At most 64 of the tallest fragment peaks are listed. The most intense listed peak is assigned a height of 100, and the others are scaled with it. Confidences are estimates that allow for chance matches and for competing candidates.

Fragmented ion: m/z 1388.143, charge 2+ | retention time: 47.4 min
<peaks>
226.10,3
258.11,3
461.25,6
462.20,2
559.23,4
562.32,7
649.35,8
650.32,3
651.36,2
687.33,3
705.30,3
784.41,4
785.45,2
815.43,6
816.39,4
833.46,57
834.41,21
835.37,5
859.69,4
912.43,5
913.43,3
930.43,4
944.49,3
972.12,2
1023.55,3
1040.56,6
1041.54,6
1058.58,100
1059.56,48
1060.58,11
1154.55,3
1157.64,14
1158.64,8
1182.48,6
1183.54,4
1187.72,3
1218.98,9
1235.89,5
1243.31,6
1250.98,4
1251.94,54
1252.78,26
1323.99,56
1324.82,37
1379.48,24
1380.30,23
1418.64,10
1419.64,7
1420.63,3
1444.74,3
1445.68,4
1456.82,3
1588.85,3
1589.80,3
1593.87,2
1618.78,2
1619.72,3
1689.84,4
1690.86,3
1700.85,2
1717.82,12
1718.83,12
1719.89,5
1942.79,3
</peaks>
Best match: no confident match
Precursor neutral mass: 2774.271 Da

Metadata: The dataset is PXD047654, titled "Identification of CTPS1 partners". The sample derives from Homo sapiens. The study asks which proteins associate with the CTP synthetase CTPS1. GFP-tagged CTPS1 or GFP alone was stably expressed in CTPS1-knockout HEK293T cells and pulled down with anti-GFP beads for interactor identification by LC-MS/MS, with four independent samples per bait. Sample details: strain: HEK293T; material: cells; extract: GFP-Trap immunoprecipitate, on-bead tryptic digest. Protease: trypsin. Peptides were fragmented with HCD and the spectra were recorded on Orbitrap Fusion. The fragment scans are low resolution (about ±0.5 m/z).